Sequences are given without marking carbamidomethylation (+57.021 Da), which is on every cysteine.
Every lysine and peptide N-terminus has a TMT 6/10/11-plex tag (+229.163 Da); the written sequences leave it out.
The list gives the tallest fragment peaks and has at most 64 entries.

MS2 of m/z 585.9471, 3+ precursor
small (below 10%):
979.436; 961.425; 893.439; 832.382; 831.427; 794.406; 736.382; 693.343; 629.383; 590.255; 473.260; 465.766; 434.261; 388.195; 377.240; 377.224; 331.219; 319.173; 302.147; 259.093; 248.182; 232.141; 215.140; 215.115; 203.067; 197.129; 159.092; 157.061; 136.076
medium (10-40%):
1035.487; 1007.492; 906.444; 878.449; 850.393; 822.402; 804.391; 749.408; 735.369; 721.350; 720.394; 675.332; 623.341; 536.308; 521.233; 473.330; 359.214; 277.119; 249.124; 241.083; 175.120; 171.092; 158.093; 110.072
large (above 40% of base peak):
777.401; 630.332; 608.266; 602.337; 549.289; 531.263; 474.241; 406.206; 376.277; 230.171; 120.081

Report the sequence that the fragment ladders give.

A precursor at m/z 585.9471 with charge 3+ means a neutral mass of 1754.819 Da.

Beginning at water plus a proton (19.018), read the y ions from the C-terminus:
y1 175.120: +156.102 = R
y2 232.141: +57.021 = G
y3 319.173: +87.032 = S
y4 406.206: +87.033 = S
y5 521.233: +115.027 = maybe D
y6 608.266: +87.033 = S
y7 721.350: +113.084 = L/I
y8 850.393: +129.043 = E
y9 979.436: +129.043 = E
The last y ion falls 776.39 short of MH+, which corresponds to a gap, left open

b fragments, read from the N-terminus, starting with one proton (1.007):
b1 359.214: +358.207 = E with the terminal +229.16
b2 474.241: +115.027 = maybe D
b3 531.263: +57.022 = G
b4 630.332: +99.069 = V
b5 777.401: +147.069 = F
b6 906.444: +129.043 = E
b7 1035.487: +129.043 = E

From these steps alone: E<gap 115.027>GVFEELS<gap 115.027>SSGR. L stands for leucine or isoleucine, which have the same mass.

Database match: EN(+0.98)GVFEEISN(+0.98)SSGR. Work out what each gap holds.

N(+0.98) weighs 115.027, for the gap of 115.027.
N(+0.98) weighs 115.027, for the gap of 115.027.
Calculated mass 1754.816 Da; observed 1754.819 Da.

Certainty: 0.99
What each peak is:
mz,ion
120.081,imm(F)
158.093,y1-NH3
175.120,y1
203.067,int. SN(+0.98)
215.115,y2-NH3
230.171,cleaved tag
232.141,y2
241.083,int. EE-H2O
249.124,int. FE-CO
259.093,int. EE
277.119,int. FE
302.147,y3-NH3
319.173,y3
331.219,a1
359.214,b1
388.195,y4-H2O
406.206,y4
474.241,b2
521.233,y5
531.263,b3
590.255,y6-H2O
602.337,a4
608.266,y6
630.332,b4
721.350,y7
749.408,a5
777.401,b5
832.382,y8-H2O
850.393,y8
878.449,a6
906.444,b6
961.425,y9-H2O
979.436,y9
1007.492,a7
1035.487,b7